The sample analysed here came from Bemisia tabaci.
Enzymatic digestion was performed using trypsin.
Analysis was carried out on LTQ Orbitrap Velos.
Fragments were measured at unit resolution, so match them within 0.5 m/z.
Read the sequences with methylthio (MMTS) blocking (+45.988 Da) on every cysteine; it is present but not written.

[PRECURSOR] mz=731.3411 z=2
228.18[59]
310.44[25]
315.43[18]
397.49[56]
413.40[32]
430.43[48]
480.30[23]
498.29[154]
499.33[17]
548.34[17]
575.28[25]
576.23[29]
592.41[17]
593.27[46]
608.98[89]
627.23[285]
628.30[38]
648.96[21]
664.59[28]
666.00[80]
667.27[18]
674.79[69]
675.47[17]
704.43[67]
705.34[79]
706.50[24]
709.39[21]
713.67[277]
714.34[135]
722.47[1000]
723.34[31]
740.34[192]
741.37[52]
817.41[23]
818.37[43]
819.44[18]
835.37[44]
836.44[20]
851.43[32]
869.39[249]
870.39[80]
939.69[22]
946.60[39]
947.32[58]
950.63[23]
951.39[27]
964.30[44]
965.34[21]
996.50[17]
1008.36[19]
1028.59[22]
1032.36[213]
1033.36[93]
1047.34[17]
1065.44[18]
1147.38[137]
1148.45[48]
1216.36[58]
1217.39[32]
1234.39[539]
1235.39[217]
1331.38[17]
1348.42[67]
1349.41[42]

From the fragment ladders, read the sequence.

At charge 2+, a precursor m/z of 731.3411 gives a neutral mass of 1460.668 Da.

y series read C-terminus first; origin at water plus a proton (19.018):
y(n) 498.29: +479.27 = a gap that this step does not resolve
y(n) 627.23: +128.94 = E
y(n) 740.34: +113.11 = L/I
y(n) 869.39: +129.05 = E
y(n) 1032.36: +162.97 = Y
y(n) 1147.38: +115.02 = D
y(n) 1234.39: +87.01 = S
y(n) 1348.42: +114.03 = N
Step from the final y ion to the whole peptide (MH+): 113.25 = L/I

For the b series, read from the N-terminus and start from a proton (1.007):
b2 228.18: +227.17 = a gap consistent with A + R, or K/Q + V, or L/I + N
b(n) 593.27: +365.09 = a gap that this step does not resolve
b(n) 835.37: +242.10 = a gap consistent with E + L/I, or K/Q + N
b(n) 964.30: +128.93 = E
b(n) 1065.44: +101.14 = T
Between the last b ion and the whole peptide (MH+ - H2O): 378.22 = a gap that this step does not resolve

Result: LNSDYELET(378.22 Da), incomplete where a mass is shown. L is written for L/I.

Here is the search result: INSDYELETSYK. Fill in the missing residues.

378.22 = SYK (calculated 378.190)
Whole peptide: calculated 1460.667 Da, measured 1460.668.

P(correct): 99%
Peaks accounted for:
- 498.29: y4
- 627.23: y5 +E
- 740.34: y6 +L
- 869.39: y7 +E
- 1032.36: y8 +Y
- 1147.38: y9 +D
- 1234.39: y10 +S
- 1348.42: y11 +N
- 674.79: y11^2
- 228.18: b2 +IN
- 593.27: b5 +SDY
- 835.37: b7 +EL
- 964.30: b8 +E
- 1065.44: b9 +T
- 480.30: y4-H2O
- 851.43: y7-H2O
- 1216.36: y10-H2O
- 608.98: y10-H2O^2
- 575.28: b5-H2O
- 576.23: b5-NH3
- 704.43: b6-H2O
- 705.34: b6-NH3
- 817.41: b7-H2O
- 818.37: b7-NH3
- 947.32: b8-NH3
- 722.47: precursor-H2O^2
- 499.33: y4 iso1
- 628.30: y5 iso1
- 706.50: b6-NH3 iso1
- 741.37: y6 iso1
- 819.44: b7-NH3 iso1
- 836.44: b7 iso1
- 870.39: y7 iso1
- 965.34: b8 iso1
- 1033.36: y8 iso1
- 1148.45: y9 iso1
- 1235.39: y10 iso1
- 1349.41: y11 iso1